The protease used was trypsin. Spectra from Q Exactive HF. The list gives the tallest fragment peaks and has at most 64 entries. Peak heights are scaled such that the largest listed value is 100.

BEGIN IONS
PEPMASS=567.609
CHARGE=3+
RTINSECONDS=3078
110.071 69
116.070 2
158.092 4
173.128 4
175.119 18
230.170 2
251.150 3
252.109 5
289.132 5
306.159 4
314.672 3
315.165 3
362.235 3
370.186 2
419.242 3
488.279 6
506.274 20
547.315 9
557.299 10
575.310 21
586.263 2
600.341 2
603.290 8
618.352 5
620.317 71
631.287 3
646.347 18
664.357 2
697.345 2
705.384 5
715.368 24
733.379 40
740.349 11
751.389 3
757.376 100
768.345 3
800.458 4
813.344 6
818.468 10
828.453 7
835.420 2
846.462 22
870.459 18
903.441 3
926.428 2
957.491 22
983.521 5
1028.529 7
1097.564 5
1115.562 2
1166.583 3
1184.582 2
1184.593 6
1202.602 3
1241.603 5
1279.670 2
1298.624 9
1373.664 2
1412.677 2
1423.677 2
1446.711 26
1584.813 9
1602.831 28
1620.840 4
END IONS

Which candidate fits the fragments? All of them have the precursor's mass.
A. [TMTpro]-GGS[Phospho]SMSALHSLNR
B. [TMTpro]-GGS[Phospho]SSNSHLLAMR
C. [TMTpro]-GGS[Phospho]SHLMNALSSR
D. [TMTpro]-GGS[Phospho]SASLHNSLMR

Candidate D: [TMTpro]-GGS[Phospho]SASLHNSLMR. Matched b and y ions: 6 for A, 6 for B, 5 for C and 11 for D.

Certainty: 98%
Fragment matches: 110.071 = imm H | 158.092 = y1-NH3+ | 175.119 = y1+ | 251.150 = LH internal | 252.109 = HN internal | 289.132 = y2-NH3+ | 306.159 = y2+ | 315.165 = NSL internal | 362.235 = b1+ | 370.186 = y6-H2O++ | 419.242 = y3+ | 488.279 = b3-H3PO4+ | 506.274 = y4+ | 575.310 = b4-H3PO4+ | 603.290 = y5-NH3+ | 620.317 = y5+ | 646.347 = b5-H3PO4+ | 733.379 = b6-H3PO4+ | 740.349 = y6-NH3+ | 757.376 = y6+ | 813.344 = b6-H2O+ | 846.462 = b7-H3PO4+ | 870.459 = y7+ | 926.428 = b7-H2O+ | 957.491 = y8+ | 983.521 = b8-H3PO4+ | 1028.529 = y9+ | 1097.564 = b9-H3PO4+ | 1115.562 = y10+ | 1184.582 = y11-H3PO4+ | 1184.593 = b10-H3PO4+ | 1241.603 = y12-H3PO4+